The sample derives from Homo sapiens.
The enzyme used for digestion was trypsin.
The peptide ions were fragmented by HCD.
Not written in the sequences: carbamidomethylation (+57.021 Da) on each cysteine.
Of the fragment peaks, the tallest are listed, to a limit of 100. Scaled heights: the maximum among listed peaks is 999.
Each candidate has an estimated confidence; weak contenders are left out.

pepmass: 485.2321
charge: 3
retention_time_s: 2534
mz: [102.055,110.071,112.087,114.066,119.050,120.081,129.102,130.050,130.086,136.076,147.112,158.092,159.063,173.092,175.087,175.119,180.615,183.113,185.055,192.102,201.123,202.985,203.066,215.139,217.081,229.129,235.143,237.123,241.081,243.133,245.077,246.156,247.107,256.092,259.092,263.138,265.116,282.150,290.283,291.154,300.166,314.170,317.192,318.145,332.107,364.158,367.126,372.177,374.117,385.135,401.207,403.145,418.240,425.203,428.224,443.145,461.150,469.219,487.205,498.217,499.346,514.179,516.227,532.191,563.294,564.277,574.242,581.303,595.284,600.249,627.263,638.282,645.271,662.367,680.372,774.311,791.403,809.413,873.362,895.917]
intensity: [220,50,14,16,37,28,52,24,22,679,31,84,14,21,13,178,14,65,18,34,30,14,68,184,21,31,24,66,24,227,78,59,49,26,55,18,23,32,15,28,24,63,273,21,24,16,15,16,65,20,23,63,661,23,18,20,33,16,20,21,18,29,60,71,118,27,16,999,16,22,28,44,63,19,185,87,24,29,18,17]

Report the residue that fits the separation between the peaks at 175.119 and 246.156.
The gap is 71.037, which matches alanine (A), residue mass 71.037.

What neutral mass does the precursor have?
Multiplying (m/z − 1.00728) by 3 gives a neutral mass of 1452.674 Da.

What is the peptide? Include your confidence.
LEASDEEVYTAAR
Certainty: firm, 99%

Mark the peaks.
102.055  Imm-E
112.087  Imm-R-NH3
136.076  Imm-Y
158.092  y1-NH3
173.092  int TA
175.119  y1
185.055  int SD-H2O
203.066  int SD
215.139  a2
217.081  int DE-CO
229.129  y2-NH3
235.143  int VY-CO
237.123  int YT-CO
241.081  int EE-H2O
243.133  b2
245.077  int DE
246.156  y2
247.107  int YT-H2O
259.092  int EE
263.138  int VY
265.116  int YT
282.150  y5-H2O^2
291.154  y5^2
300.166  y3-NH3
314.170  b3
317.192  y3
332.107  int SDE
374.117  int DEE
401.207  b4
403.145  int EASD
418.240  y4
461.150  int SDEE
498.217  b5-H2O
516.227  b5
563.294  y5-H2O
564.277  y5-NH3
581.303  y5
627.263  b6-H2O
645.271  b6
662.367  y6-H2O
680.372  y6
774.311  b7
791.403  y7-H2O
809.413  y7

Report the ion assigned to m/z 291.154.
The peak at m/z 291.154 belongs to y5^2, i.e. the last 5 residues (YTAAR), charge 2+.

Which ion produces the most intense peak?
Peak m/z 581.303 -> y5: the last 5 residues (YTAAR), charge 1+.